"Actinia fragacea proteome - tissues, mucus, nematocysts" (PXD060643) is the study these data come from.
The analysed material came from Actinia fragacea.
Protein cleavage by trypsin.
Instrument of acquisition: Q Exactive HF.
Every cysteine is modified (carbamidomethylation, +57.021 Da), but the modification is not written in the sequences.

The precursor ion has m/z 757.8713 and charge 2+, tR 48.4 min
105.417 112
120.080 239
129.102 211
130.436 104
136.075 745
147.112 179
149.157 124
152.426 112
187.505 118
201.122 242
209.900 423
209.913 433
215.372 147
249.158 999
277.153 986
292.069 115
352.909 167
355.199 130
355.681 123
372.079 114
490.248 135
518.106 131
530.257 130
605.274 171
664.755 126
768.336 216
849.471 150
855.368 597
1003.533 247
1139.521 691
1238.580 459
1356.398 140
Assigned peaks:
249.158 → a2
277.153 → b2
136.075 → immonium Y
1139.521 → y10
855.368 → y7
1238.580 → y11
201.122 → int LS
768.336 → y6
129.102 → y1-H2O
147.112 → y1
605.274 → y5
490.248 → y4
530.257 → b5-NH3
Suggested sequence: IYVGNLSYDVEDK (prob. 99%)
Mods: none
Theoretical neutral mass: 1513.7300 Da
Mass error: -1.3 ppm
Bonds covered: 7 of 12
Observed mass: 1513.728 Da
Residues the ladder does not order: I1-Y2, G4-L6, V10-D12